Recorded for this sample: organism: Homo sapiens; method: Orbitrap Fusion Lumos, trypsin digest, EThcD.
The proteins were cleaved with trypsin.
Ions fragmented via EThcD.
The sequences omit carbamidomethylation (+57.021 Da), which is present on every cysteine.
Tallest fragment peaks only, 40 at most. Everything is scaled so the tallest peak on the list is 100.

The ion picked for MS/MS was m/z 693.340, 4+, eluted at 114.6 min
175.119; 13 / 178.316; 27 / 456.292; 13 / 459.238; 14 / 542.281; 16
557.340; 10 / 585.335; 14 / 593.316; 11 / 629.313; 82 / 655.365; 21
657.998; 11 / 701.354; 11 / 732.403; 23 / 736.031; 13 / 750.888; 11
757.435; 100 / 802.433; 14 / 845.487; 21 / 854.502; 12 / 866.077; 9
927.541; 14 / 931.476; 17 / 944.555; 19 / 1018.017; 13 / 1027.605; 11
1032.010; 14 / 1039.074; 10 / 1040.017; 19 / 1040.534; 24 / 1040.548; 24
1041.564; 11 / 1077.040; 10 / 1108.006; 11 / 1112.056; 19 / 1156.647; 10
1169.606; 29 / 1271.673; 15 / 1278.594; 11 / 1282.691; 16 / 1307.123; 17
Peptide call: AKKPDDWVITGTPQSFEAYACMVR, probability 60%; alternatively anything else, probability 40%
Marked peaks:
175.119; 13 y1 / 178.316; 27 ? / 456.292; 13 ? / 459.238; 14 ? / 542.281; 16 b15^3+
557.340; 10 c5 / 585.335; 14 ? / 593.316; 11 ? / 629.313; 82 ? / 655.365; 21 ?
657.998; 11 b18^3+ / 701.354; 11 ? / 732.403; 23 ? / 736.031; 13 b20^3+ / 750.888; 11 ?
757.435; 100 ? / 802.433; 14 ? / 845.487; 21 ? / 854.502; 12 ? / 866.077; 9 b23^3+
927.541; 14 ? / 931.476; 17 ? / 944.555; 19 ? / 1018.017; 13 ? / 1027.605; 11 ?
1032.010; 14 ? / 1039.074; 10 ? / 1040.017; 19 ? / 1040.534; 24 ? / 1040.548; 24 ?
1041.564; 11 ? / 1077.040; 10 ? / 1108.006; 11 z19^2+ / 1112.056; 19 c20^2+ / 1156.647; 10 ?
1169.606; 29 ? / 1271.673; 15 ? / 1278.594; 11 ? / 1282.691; 16 ? / 1307.123; 17 c23^2+
Looks chimeric with: VDEVVIFEPLAR/2 at m/z 693.89, with y4 456.29, y5 585.34, b6 655.37, y6 732.40, b7 802.43, y7 845.49, b8 931.48, y8 944.56